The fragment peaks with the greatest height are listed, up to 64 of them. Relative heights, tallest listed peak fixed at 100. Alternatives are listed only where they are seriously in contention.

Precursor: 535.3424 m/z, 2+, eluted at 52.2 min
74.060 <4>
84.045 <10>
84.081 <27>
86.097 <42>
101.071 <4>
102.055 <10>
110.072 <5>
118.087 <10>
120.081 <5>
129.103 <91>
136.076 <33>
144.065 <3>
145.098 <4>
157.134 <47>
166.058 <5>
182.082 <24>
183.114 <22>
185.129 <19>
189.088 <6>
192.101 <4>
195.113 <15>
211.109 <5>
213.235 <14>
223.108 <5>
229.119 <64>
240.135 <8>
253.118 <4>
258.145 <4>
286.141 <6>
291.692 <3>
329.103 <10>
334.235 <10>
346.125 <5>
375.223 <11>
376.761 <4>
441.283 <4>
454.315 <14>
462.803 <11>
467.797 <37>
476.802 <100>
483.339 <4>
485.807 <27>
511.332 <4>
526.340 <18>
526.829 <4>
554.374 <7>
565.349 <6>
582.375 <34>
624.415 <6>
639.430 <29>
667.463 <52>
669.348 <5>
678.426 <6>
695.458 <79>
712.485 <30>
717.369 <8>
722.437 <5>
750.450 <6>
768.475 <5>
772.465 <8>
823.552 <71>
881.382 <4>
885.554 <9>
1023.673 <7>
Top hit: ALLRQIKEV
Confidence in the match: 70%
Close rivals: ALLRQLKEV, probability 30%
Peak assignments, assuming the first: y_1 118.087; y_3 375.223; y_6 772.465; y_7 885.554; b_2 185.129; b_4 454.315; b_5 582.375; b_5²⁺ 291.692; b_6 695.458; b_7 823.552; b_8²⁺ 476.802; y_2-H2O 229.119; b_5-NH3 565.349; b_6-NH3 678.426; b_8-H2O²⁺ 467.797; a_2 157.134; a_5 554.374; a_6 667.463; prec-H2O²⁺ 526.340; prec-NH3²⁺ 526.829; internal KE-H2O 240.135; internal KE 258.145; imm. E-H2O 84.045; imm. K-NH3 84.081; imm. L/I 86.097; imm. Q 101.071; imm. E 102.055

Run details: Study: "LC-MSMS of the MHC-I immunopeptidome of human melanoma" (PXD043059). Material from Homo sapiens was analysed. Conditions of this sample: extract: MHC class I immunoprecipitated peptides. The experiment did not involve protease digestion of the sample. MS/MS acquired on orbitrap.